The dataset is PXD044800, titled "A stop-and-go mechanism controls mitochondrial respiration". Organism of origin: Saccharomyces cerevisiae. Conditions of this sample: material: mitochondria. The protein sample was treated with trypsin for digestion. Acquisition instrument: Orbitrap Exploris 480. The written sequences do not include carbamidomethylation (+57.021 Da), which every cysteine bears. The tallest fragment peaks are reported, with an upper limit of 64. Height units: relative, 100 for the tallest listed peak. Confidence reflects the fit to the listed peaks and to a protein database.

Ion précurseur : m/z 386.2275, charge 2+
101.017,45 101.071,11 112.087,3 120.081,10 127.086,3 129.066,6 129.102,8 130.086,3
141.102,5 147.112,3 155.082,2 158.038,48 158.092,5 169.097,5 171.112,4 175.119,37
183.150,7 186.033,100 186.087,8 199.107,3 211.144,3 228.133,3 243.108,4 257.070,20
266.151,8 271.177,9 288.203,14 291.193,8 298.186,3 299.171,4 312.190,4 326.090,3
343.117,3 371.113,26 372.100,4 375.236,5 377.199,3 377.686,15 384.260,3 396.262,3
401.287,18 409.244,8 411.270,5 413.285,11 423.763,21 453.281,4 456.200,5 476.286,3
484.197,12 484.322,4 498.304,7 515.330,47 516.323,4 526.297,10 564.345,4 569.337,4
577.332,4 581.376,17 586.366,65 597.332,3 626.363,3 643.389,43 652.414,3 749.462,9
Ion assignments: 175.12 (y(1)); 288.20 (y(2)); 586.37 (y(6)); 643.39 (y(7)); 129.07 (b(2)); 186.09 (b(3)); 243.11 (b(4)); 597.33 (b(8)); 271.18 (y(2)-NH3); 569.34 (y(6)-NH3); 626.36 (y(7)-NH3); 101.07 (a(2)); 158.09 (a(3)); 228.13 (int GGI); 299.17 (int AGGI); 112.09 (immonium R-NH3)
Peptide candidates: {"GAGGIGALR": "98%"}
Mods: none
Molecular formula: C32H58N12O10
Calculated monoisotopic mass: 770.4399 Da
Error: +0.7 ppm
Matched intensity: 29%
Cleavages seen: 5 of 8
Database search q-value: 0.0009
Neutral mass: 770.440 Da
Order not shown by the fragments: G1-A2, I5-A7